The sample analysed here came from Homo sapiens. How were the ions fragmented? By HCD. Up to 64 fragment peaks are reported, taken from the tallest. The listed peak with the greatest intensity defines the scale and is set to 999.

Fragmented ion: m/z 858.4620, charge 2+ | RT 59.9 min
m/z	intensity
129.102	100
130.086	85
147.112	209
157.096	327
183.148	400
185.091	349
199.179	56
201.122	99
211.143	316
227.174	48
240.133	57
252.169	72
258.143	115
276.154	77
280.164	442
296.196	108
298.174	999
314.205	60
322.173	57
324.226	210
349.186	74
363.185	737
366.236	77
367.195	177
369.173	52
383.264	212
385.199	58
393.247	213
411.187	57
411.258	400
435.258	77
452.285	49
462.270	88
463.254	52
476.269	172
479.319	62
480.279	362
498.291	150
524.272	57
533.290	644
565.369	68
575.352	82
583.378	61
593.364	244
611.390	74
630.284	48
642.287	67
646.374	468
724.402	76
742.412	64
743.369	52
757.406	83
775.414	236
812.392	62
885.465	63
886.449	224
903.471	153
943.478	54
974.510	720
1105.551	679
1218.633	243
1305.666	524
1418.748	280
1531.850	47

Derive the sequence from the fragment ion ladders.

Taking the precursor at m/z 858.4620 with its charge of 2+, we get a neutral mass of 1714.909 Da.

y series, read from the C-terminus, starting from water plus a proton (19.018):
y1 147.112: +128.094 = K
y2 276.154: +129.042 = E
y3 363.185: +87.031 = S
y4 476.269: +113.084 = L/I
y5 533.290: +57.021 = G
y6 646.374: +113.084 = L/I
y7 775.414: +129.040 = E
y8 903.471: +128.057 = Q
y9 974.510: +71.039 = A
y10 1105.551: +131.041 = M
y11 1218.633: +113.082 = L/I
y12 1305.666: +87.033 = S
y13 1418.748: +113.082 = L/I
Delta (MH+ - last y): 297.17 = residues left unassigned

b ladder (N-terminus first), start = proton (1.007):
b2 185.091: +184.084 = perhaps P + S (order unknown)
b3 298.174: +113.083 = L/I
b4 411.258: +113.084 = L/I
b5 498.291: +87.033 = S
b7 742.412: +244.121 = perhaps F + P, or L/I + M (order unknown)

Sequence with mass gaps: <184.084>LLSLMAQELGLSEK. Leu and Ile weigh the same, so both are written L.

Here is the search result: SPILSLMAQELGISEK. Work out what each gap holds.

- SP: calculated 184.085, observed 184.084
Whole peptide: calculated 1714.918 Da, measured 1714.909.

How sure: 0.99
Peak assignments: y1 at 147.112 | y2 at 276.154 | y3 at 363.185 | y4 at 476.269 | y5 at 533.290 | y6 at 646.374 | y7 at 775.414 | y8 at 903.471 | y9 at 974.510 | y10 at 1105.551 | y11 at 1218.633 | y12 at 1305.666 | y13 at 1418.748 | b2 at 185.091 | b3 at 298.174 | b4 at 411.258 | b5 at 498.291 | b7 at 742.412 | y1-H2O at 129.102 | y1-NH3 at 130.086 | y2-H2O at 258.143 | y7-H2O at 757.406 | y8-H2O at 885.465 | y8-NH3 at 886.449 | b3-H2O at 280.164 | b4-H2O at 393.247 | b5-H2O at 480.279 | b6-H2O at 593.364 | b7-H2O at 724.402 | a2 at 157.096 | a4 at 383.264 | int(PI-CO) at 183.148 | int(IL-CO) at 199.179 | int(LS) at 201.122 | int(PI) at 211.143 | int(IL) at 227.174 | int(ILS-H2O) at 296.196 | int(ILS) at 314.205 | int(PIL) at 324.226